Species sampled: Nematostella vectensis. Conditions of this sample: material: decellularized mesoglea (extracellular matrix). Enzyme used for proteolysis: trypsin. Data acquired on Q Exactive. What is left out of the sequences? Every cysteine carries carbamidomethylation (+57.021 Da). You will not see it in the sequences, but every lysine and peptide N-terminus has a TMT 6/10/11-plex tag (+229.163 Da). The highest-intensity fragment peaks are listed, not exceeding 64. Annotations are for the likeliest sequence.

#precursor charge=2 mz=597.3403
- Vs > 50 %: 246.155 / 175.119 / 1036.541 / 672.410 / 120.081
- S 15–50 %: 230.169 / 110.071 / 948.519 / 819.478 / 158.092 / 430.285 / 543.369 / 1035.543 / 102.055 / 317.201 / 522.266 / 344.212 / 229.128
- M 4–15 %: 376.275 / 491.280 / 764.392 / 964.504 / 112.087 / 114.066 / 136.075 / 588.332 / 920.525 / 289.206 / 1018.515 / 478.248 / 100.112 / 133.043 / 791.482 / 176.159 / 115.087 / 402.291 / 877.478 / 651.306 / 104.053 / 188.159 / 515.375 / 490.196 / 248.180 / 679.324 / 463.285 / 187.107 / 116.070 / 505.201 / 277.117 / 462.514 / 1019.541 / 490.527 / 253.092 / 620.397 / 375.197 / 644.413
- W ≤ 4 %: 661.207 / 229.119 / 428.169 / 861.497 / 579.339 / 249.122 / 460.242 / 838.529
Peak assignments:
mz,ion
102.055,imm. E
112.087,imm. R-NH3
120.081,imm. F
158.092,y1-NH3
175.119,y1
229.128,y2-NH3
230.169,intact tag
246.155,y2
249.122,int. EF-CO
277.117,int. EF
289.206,a1
317.201,b1
375.197,y3
402.291,a2
430.285,b2
515.375,a3
522.266,y4
543.369,b3
588.332,p-H2O(2+)
644.413,a4
651.306,y5
672.410,b4
764.392,y6
791.482,a5
819.478,b5
877.478,y7
920.525,a6
948.519,b6
Candidates: {"SLLEFEAR": "99%"}
PTMs: only the fixed ones; Precursor mass error: +0.5 ppm; Share of listed intensity explained: 65%; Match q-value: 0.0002; From protein: Uncharacterized protein (NEMVEDRAFT_v1g240878, A7RV08); Measured neutral mass: 1192.666 Da; Residues the ladder does not order: none